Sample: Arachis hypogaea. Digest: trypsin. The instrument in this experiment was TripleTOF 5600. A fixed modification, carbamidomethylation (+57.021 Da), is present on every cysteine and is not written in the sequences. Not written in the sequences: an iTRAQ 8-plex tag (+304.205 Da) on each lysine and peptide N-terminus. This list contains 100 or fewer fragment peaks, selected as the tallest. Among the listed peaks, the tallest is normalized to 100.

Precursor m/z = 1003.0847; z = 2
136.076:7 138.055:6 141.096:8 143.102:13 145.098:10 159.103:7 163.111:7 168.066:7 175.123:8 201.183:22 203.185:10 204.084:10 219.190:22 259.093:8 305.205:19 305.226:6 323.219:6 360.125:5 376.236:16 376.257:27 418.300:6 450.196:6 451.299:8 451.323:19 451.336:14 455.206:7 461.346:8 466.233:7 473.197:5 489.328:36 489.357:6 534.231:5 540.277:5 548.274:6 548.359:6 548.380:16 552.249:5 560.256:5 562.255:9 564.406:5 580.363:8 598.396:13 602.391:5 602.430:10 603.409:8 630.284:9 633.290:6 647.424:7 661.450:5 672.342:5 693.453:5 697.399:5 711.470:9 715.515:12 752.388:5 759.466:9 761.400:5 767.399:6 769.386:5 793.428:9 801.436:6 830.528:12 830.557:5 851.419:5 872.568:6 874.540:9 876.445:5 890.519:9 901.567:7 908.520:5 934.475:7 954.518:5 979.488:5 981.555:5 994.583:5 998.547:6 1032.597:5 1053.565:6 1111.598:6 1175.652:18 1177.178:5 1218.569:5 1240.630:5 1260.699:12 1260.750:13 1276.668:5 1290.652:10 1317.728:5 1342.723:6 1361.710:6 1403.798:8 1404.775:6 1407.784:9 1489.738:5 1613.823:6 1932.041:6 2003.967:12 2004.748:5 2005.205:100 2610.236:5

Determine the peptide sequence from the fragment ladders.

The precursor at m/z 1003.0847, charge 2+, has a neutral mass of 2004.155 Da.

y series | from C-terminus | start H2O + H+ (19.018):
y1 451.323: +432.305 = K(+304.21)
y2 598.396: +147.073 = F
y3 711.470: +113.074 = L/I
y4 874.540: +163.070 = Y
y? 1175.652: +301.112 = a gap that may be D + W (this step gives no order)
Gap between the last y ion and the whole peptide (MH+): 829.51 = a gap, not read here

The b ladder begins at 1.007 (a proton) and is read from the N-terminus:
b1 376.257: +375.250 = A with the terminal +304.21
b2 489.328: +113.071 = L/I
b3 602.430: +113.102 = L/I
b4 715.515: +113.085 = L/I
b5 830.528: +115.013 = D
b6 901.567: +71.039 = A

Joining the ladders at b 901.567 and y 874.540: 230.06 = tentatively D + D

Together the steps give ALLLDA<230.06>YLFK, with each open stretch written as its mass. L stands for leucine or isoleucine, which have the same mass.

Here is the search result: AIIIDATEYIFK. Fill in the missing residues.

230.06 = TE (calculated 230.090)
Its calculated mass is 2004.176 Da, and the precursor gives 2004.155.

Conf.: fairly high, 90%
Peak assignments:
2005.205	parent
489.328	b2
376.257	b1
451.323	y1
1175.652	y7
598.396	y2
830.528	b5
715.515	b4
602.430	b3
1407.784	b10
711.470	y3
874.540	y4
1403.798	y9
461.346	a2
136.076	Y immonium
901.567	b6
994.583	parent-NH3^2